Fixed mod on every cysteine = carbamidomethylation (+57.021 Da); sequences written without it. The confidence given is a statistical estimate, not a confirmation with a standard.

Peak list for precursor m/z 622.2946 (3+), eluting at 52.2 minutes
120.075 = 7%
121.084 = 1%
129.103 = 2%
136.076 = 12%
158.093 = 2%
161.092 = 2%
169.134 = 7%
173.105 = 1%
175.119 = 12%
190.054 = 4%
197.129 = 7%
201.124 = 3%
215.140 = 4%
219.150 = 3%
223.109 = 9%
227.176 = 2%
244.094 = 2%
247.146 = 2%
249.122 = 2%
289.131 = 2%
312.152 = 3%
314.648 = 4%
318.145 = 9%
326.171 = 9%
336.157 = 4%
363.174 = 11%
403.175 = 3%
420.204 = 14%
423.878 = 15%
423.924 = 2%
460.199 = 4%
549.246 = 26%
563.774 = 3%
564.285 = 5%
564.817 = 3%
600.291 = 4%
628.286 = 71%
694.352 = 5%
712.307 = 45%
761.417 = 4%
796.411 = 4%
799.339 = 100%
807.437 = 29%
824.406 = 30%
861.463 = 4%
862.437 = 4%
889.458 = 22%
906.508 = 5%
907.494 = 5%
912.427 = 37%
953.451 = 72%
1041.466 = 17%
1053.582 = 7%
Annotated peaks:
175.119 → y1+
420.204 → y3+
549.246 → y4+
712.307 → y5+
799.339 → y6+
912.427 → y7+
1041.466 → y8+
190.054 → b1+
460.199 → b3+
628.286 → b5+
314.648 → b5++
363.174 → b6++
824.406 → b7+
953.451 → b8+
158.093 → y1-NH3+
289.131 → y2-NH3+
403.175 → y3-NH3+
564.285 → b5-CH4SO+
889.458 → b8-CH4SO+
600.291 → a5+
796.411 → a7+
169.134 → int. PV-CO
197.129 → int. PV
201.124 → int. IS
244.094 → int. EN
326.171 → int. PVE
136.076 → imm Y
Hits:
  [Acetyl]-M[Oxidation]NRPAPVEISYENMR (99%)
Share of listed intensity explained: 79%
Bonds covered: 11 of 14
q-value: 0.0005
Precursor neutral mass: 1863.862 Da

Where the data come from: Species in the dataset: Homo sapiens and Mus musculus. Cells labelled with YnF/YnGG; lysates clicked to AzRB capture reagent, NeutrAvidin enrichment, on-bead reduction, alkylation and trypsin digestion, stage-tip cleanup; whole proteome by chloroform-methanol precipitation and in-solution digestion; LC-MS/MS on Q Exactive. Proteins were digested with trypsin. Spectrometer: Q Exactive.